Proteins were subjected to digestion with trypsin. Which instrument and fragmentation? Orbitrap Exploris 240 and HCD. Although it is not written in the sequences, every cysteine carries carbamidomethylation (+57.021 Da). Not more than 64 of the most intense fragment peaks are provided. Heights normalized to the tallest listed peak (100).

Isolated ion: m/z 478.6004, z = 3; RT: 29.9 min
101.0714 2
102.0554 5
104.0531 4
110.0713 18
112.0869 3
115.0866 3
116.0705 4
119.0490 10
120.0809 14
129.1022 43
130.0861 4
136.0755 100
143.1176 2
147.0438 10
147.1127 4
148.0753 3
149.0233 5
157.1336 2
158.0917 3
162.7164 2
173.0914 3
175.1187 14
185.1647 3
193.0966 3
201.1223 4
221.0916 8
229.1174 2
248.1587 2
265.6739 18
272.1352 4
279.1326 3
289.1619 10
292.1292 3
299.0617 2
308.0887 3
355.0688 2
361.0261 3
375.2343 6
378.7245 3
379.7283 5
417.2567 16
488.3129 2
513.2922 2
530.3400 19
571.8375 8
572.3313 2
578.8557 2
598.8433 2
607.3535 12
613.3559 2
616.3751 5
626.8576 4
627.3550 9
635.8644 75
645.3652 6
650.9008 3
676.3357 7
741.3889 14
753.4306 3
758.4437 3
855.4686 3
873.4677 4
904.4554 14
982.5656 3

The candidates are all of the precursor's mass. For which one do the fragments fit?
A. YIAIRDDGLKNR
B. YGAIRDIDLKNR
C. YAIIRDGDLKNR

Candidate B. Ion matches (b and y): 7 for A, 15 for B and 8 for C.

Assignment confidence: 0.99
Annotated peaks: 112.09 R-NH3 immonium, 136.08 Y immonium, 158.09 y1-NH3, 175.12 y1, 193.10 a2, 201.12 int(DI-CO), 221.09 b2, 229.12 int(DI), 265.67 y4++, 272.14 y2-NH3, 289.16 y2, 292.13 b3, 379.73 y6++, 417.26 y3, 530.34 y4, 571.84 y9++, 598.84 y10-NH3++, 607.35 y10++, 626.86 y11-H2O++, 627.36 y5-H2O, 635.86 y11++, 645.37 y5, 676.34 b6, 758.44 y6, 855.47 y7-H2O, 904.46 b8